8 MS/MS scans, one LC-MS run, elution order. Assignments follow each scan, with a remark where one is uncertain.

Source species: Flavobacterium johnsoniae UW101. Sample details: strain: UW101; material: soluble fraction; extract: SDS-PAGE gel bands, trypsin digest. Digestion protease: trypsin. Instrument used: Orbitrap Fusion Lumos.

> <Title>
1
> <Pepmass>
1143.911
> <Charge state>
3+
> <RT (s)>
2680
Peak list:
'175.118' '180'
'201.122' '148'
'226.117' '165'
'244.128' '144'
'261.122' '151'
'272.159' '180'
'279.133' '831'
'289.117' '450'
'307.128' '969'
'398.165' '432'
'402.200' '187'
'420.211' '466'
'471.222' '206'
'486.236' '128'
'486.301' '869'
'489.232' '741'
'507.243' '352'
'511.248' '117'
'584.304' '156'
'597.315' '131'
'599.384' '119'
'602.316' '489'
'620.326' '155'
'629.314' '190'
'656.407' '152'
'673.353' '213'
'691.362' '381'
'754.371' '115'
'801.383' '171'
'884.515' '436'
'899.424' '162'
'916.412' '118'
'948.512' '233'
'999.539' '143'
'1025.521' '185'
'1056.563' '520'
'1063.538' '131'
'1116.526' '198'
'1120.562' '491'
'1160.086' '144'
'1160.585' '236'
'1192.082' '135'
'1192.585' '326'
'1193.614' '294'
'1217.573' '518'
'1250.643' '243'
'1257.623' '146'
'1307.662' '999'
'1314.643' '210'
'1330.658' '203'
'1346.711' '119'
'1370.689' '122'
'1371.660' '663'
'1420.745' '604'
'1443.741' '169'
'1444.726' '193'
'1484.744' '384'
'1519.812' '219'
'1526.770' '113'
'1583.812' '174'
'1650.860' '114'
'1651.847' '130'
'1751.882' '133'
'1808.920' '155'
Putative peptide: (+42.01)-TYLSLALDKPANDISAMVIGGHGDTTM(+15.99)IPLTR (90%)
Elemental formula: C149H245N39O49S2
From protein: Malate dehydrogenase (mdh, A5FHP3)
Observed mass: 3428.711 Da
Fragment annotation:
y1: 175.118
int. LS: 201.122
int. DK: 244.128
int. SLA: 272.159
a2: 279.133
b2-H2O: 289.117
b2: 307.128
int. PAND: 398.165
b3-H2O: 402.200
b3: 420.211
y4: 486.301
b4-H2O: 489.232
b4: 507.243
int. PANDI: 511.248
y11-CH4SO^2: 597.315
y5: 599.384
b5-H2O: 602.316
b5: 620.326
y11^2: 629.314
b6-H2O: 673.353
b6: 691.362
y8-CH4SO: 884.515
y8: 948.512
y9-CH4SO: 999.539
y10-CH4SO: 1056.563
y9: 1063.538
y10: 1120.562
y23-CH4SO^2: 1160.086
y23-CH4SO^2 isotope: 1160.585
y23^2: 1192.082
y23^2 isotope: 1192.585
y11-CH4SO: 1193.614
y12-CH4SO: 1250.643
y11: 1257.623
y13-CH4SO: 1307.662
y12: 1314.643
y13: 1371.660
y14-CH4SO: 1420.745
b13: 1444.726
y14: 1484.744
y15-CH4SO: 1519.812
y15: 1583.812
y16-CH4SO: 1650.860
y18-CH4SO: 1808.920

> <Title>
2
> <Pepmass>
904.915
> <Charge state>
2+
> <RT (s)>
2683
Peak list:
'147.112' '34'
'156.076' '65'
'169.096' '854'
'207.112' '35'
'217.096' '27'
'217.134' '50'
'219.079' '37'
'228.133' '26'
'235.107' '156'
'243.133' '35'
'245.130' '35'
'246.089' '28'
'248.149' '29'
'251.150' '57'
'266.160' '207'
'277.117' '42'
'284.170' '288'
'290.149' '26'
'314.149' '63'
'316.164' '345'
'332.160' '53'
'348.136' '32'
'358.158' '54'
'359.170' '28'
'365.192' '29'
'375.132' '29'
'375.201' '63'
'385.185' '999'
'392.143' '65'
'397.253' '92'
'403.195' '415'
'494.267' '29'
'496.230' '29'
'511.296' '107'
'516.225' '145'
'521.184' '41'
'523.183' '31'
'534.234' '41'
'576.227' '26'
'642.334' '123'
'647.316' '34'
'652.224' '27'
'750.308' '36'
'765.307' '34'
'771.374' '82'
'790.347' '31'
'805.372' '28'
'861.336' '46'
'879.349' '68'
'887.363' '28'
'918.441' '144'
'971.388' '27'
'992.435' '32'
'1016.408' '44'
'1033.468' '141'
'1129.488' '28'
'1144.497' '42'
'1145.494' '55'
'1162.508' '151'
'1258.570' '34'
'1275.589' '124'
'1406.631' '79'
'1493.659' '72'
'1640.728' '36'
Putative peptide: (+26.02)-AAFSMLEDFEMNLHK (90%)
From protein: Hemerythrin HHE cation binding domain protein (Fjoh_4057, A5FCK3)
Observed mass: 1807.815 Da
Fragment annotation:
y1: 147.112
b2: 169.096
int. FS-CO: 207.112
int. FS-H2O: 217.096
int. ML-CO: 217.134
int. SM: 219.079
int. NL: 228.133
int. FS: 235.107
int. LE: 243.133
int. ML: 245.130
int. MN: 246.089
int. LH: 251.150
y2-H2O: 266.160
int. FE: 277.117
y2: 284.170
int. SML-H2O: 314.149
b3: 316.164
int. SML: 332.160
int. LED: 358.158
int. MNL: 359.170
int. NLH: 365.192
int. EMN: 375.132
a4: 375.201
b4-H2O: 385.185
int. EDF: 392.143
y3: 397.253
b4: 403.195
y4-NH3: 494.267
int. MNLH: 496.230
y4: 511.296
b5-H2O: 516.225
int. EDFE: 521.184
int. DFEM: 523.183
b5: 534.234
y5: 642.334
b6: 647.316
y6: 771.374
y7: 918.441
y8: 1033.468
y9-H2O: 1144.497
y9-NH3: 1145.494
y9: 1162.508
y10-NH3: 1258.570
y10: 1275.589
y11: 1406.631
y12: 1493.659
y13: 1640.728

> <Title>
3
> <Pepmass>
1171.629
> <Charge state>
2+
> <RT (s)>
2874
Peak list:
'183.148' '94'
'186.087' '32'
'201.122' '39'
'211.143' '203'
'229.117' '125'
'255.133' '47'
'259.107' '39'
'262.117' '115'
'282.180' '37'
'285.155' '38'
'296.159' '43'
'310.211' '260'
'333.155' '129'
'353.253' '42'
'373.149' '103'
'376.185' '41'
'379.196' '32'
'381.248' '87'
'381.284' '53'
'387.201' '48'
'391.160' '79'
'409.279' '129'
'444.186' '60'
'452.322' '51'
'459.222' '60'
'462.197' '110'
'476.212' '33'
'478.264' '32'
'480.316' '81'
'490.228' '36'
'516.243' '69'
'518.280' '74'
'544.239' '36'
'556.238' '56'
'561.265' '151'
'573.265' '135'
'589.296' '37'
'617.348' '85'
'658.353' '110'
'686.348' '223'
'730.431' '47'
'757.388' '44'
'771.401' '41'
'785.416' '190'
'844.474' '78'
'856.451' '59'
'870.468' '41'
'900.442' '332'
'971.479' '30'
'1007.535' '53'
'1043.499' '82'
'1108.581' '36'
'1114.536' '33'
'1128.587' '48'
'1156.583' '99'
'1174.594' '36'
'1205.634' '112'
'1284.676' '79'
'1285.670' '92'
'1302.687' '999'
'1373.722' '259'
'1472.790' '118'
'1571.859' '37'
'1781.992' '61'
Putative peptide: VEFNAPLVVAPPTYNIVDE(+14.02)LK (80%) or VEFNAPLVVAPPTYNIVD(+14.02)ELK (5%)
From protein: Aconitase (Fjoh_1951, A5FII7)
Observed mass: 2341.243 Da
Fragment annotation, taking the likeliest candidate:
int. PL-CO: 183.148
int. NA: 186.087
a2: 201.122
int. PL: 211.143
b2: 229.117
int. FN: 262.117
int. APL: 282.180
int. PPT: 296.159
int. PLV: 310.211
int. FNA: 333.155
int. EFN-H2O: 373.149
b3: 376.185
int. APLV: 381.248
int. EFN: 391.160
int. PLVV: 409.279
int. PPTY: 459.222
int. EFNA: 462.197
int. PTYN: 476.212
int. PLVVA: 480.316
b4: 490.228
y4: 518.280
b5-NH3: 544.239
b5: 561.265
int. PPTYN: 573.265
int. PTYNI: 589.296
y5: 617.348
int. PPTYNI: 686.348
y6: 730.431
b7: 771.401
y7: 844.474
b8: 870.468
y8: 1007.535
y9: 1108.581
y10: 1205.634
y11-H2O: 1284.676
y11-NH3: 1285.670
y11: 1302.687
y12: 1373.722
y13: 1472.790
y14: 1571.859
y16: 1781.992

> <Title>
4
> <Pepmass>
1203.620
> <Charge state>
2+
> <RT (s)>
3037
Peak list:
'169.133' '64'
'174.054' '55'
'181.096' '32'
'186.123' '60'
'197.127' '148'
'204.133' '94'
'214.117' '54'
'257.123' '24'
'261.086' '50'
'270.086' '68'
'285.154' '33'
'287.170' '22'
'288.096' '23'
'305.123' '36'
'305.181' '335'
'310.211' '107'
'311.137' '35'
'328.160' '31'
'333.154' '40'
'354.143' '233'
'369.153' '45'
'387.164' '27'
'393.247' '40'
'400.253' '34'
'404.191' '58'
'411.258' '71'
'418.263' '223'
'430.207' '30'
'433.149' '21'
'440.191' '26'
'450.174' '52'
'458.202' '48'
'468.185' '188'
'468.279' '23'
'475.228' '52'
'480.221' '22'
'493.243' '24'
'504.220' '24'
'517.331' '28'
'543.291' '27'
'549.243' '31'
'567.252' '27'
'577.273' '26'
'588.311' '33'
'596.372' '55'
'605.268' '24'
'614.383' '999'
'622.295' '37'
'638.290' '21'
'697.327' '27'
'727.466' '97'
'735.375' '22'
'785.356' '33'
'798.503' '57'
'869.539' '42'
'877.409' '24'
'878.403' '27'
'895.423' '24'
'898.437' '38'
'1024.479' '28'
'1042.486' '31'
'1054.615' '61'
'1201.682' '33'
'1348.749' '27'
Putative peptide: YW(+3.99)NVAGSLYFFGQAAIPVITGK (90%)
Elemental formula: C116H168N26O30
From protein: Uncharacterized protein (Fjoh_3442, A5FEB7)
Observed mass: 2405.225 Da
Fragment annotation:
int. PV-CO: 169.133
y2-H2O: 186.123
int. PV: 197.127
y2: 204.133
int. NV: 214.117
int. GQA: 257.123
int. NVA: 285.154
y3-H2O: 287.170
int. W(+3.99)N: 305.123
y3: 305.181
int. IPV: 310.211
int. YF: 311.137
int. GQAA: 328.160
int. FGQ: 333.154
b2: 354.143
y4-H2O: 400.253
int. W(+3.99)NV: 404.191
int. PVIT: 411.258
y4: 418.263
a3: 440.191
b3-H2O: 450.174
int. YFF: 458.202
b3: 468.185
int. PVITG: 468.279
int. W(+3.99)NVA: 475.228
int. FFGQ: 480.221
y5: 517.331
b4-H2O: 549.243
b4: 567.252
y6-H2O: 596.372
y6: 614.383
b5: 638.290
y7: 727.466
y8: 798.503
y9: 869.539
b8-H2O: 877.409
b8-NH3: 878.403
b8: 895.423
y11: 1054.615
y12: 1201.682
y13: 1348.749

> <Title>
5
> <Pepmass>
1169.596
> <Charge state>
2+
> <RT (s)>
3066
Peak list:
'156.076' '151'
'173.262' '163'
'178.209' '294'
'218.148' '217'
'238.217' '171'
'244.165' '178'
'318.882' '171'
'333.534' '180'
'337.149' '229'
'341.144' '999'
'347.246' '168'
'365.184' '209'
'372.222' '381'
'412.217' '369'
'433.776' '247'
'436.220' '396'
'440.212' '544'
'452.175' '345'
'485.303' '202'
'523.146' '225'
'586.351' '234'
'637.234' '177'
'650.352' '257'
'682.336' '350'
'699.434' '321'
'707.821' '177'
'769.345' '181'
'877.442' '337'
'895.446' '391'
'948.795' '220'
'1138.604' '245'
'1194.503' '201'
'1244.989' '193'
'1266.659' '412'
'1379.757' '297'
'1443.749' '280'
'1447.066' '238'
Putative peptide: KN(-17.03)DVELNVLQEYFLTIAM(+15.99)AK (35%)
Observed mass: 2337.177 Da
Fragment annotation:
y2: 218.148
b3: 341.144
y3: 365.184
y4-CH4SO: 372.222
a4: 412.217
y4: 436.220
b4: 440.212
y5-CH4SO: 485.303
y6-CH4SO: 586.351
y6: 650.352
b6: 682.336
y7-CH4SO: 699.434
b8-H2O: 877.442
b8: 895.446
y10-CH4SO: 1138.604
y11-CH4SO: 1266.659
y12-CH4SO: 1379.757
y12: 1443.749

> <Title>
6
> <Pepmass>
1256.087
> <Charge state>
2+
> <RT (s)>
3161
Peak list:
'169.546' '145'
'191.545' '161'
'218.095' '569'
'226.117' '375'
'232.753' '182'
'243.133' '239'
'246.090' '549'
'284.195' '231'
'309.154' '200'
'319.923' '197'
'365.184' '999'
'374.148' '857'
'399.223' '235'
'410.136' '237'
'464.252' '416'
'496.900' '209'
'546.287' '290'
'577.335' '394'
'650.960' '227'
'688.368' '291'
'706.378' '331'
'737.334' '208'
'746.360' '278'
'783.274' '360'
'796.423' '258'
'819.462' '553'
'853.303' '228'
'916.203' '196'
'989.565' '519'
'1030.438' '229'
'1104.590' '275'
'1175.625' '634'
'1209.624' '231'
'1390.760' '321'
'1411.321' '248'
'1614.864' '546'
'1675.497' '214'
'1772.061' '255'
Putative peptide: (+43.01)-MAQFDM(+15.99)NPQTIADGILELVSMK (90%)
Elemental formula: C107H175N27O36S3
From protein: Short-chain dehydrogenase/reductase SDR (Fjoh_3192, A5FF05)
Observed mass: 2510.159 Da
Fragment annotation:
a2: 218.095
int. PQ: 226.117
int. LE: 243.133
b2: 246.090
int. GIL: 284.195
y3: 365.184
b3: 374.148
int. DGIL: 399.223
int. FDM(+15.99): 410.136
y4: 464.252
y5: 577.335
y6-H2O: 688.368
y6: 706.378
b6: 783.274
y7: 819.462
y9: 989.565
y10: 1104.590
y11: 1175.625
y15: 1614.864

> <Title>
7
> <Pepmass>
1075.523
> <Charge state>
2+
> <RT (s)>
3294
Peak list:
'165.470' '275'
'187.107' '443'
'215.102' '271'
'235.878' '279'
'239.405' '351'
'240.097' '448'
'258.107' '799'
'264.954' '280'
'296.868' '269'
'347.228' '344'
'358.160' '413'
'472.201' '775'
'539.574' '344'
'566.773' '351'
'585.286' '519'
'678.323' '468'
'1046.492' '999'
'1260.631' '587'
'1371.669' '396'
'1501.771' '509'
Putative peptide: DVE(+14.02)NILQTLGM(+15.99)DLTDDSIK (40%)
Observed mass: 2149.031 Da
Fragment annotation:
a2: 187.107
b2: 215.102
y3: 347.228
b3: 358.160
b4: 472.201
b5: 585.286
y6: 678.323
y10-CH4SO: 1046.492
y12-CH4SO: 1260.631
y14-CH4SO: 1501.771

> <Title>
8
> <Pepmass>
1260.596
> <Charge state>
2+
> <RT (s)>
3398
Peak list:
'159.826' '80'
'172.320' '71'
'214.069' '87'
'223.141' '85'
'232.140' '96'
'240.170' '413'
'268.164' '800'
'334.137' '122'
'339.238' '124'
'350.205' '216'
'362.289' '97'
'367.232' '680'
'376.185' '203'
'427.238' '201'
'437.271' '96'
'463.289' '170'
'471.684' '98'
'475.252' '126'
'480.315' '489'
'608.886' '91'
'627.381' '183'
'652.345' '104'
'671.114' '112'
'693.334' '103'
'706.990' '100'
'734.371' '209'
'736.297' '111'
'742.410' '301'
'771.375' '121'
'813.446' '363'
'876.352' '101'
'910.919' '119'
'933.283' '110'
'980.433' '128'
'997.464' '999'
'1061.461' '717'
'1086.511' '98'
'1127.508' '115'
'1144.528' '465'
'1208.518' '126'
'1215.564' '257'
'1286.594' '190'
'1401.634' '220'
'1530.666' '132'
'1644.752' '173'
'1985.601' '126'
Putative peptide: (+26.02)-QIVLFDAIEDAAFPEVNNM(+15.99)EGR (40%)
Observed mass: 2519.177 Da
Fragment annotation:
y2: 232.140
a2: 240.170
b2: 268.164
int. FDA: 334.137
a3: 339.238
b3-NH3: 350.205
b3: 367.232
int. LFD: 376.185
b4-NH3: 463.289
int. VLFD: 475.252
b4: 480.315
b5: 627.381
y6: 736.297
b6: 742.410
y7-CH4SO: 771.375
b7: 813.446
y9-CH4SO: 997.464
y9: 1061.461
y10-CH4SO: 1144.528
y11-CH4SO: 1215.564
y13-CH4SO: 1401.634
y14-CH4SO: 1530.666